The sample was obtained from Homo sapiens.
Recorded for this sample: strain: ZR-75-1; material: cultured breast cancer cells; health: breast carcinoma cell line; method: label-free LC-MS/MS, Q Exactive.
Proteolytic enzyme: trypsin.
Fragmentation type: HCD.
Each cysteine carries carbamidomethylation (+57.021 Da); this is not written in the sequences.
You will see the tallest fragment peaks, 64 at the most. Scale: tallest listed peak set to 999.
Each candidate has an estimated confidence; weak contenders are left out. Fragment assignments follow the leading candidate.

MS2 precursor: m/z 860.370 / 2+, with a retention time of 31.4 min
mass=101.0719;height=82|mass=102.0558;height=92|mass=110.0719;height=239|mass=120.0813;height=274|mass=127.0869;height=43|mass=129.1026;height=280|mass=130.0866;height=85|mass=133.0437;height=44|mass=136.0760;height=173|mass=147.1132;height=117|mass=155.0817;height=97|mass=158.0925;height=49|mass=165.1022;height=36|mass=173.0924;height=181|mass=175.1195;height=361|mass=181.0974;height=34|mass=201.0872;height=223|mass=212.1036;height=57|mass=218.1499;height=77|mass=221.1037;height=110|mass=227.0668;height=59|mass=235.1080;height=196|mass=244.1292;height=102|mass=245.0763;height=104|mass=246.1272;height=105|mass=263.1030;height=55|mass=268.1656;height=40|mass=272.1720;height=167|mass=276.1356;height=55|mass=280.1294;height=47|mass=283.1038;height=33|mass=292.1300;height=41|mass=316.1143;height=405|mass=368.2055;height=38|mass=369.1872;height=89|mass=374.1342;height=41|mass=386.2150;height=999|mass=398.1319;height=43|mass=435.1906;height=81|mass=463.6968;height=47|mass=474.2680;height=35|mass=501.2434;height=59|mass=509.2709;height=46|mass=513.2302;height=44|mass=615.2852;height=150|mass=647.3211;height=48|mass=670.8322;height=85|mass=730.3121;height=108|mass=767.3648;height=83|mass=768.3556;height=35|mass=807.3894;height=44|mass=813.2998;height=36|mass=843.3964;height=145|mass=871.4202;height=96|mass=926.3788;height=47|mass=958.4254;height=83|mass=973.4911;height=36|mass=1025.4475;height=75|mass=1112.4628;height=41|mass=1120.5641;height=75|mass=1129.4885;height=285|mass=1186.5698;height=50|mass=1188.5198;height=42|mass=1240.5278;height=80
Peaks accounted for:
- y3+, 386.2150
- b3+, 316.1143
- y1+, 175.1195
- y10+, 1129.4885
- F immonium, 120.0813
- b2+, 201.0872
- int(DF-CO), 235.1080
- a2+, 173.0924
- y5+, 615.2852
- y7+, 843.3964
- y6+, 730.3121
- int(ED), 245.0763
- E immonium, 102.0558
- y3-NH3+, 369.1872
- y8+, 958.4254
- Q immonium, 101.0719
- y11-NH3+, 1240.5278
- int(ED-H2O), 227.0668
- y4+, 501.2434
- int(PN), 212.1036
- int(FQ), 276.1356
- int(DF), 263.1030
- y1-NH3+, 158.0925
- y10-NH3+, 1112.4628
- y3-H2O+, 368.2055
Call: AEDFQGNDLDNDPNR - probable
Mods: none; Chemical formula: C69H102N22O30; Species: Homo sapiens; Precursor neutral mass: 1718.725 Da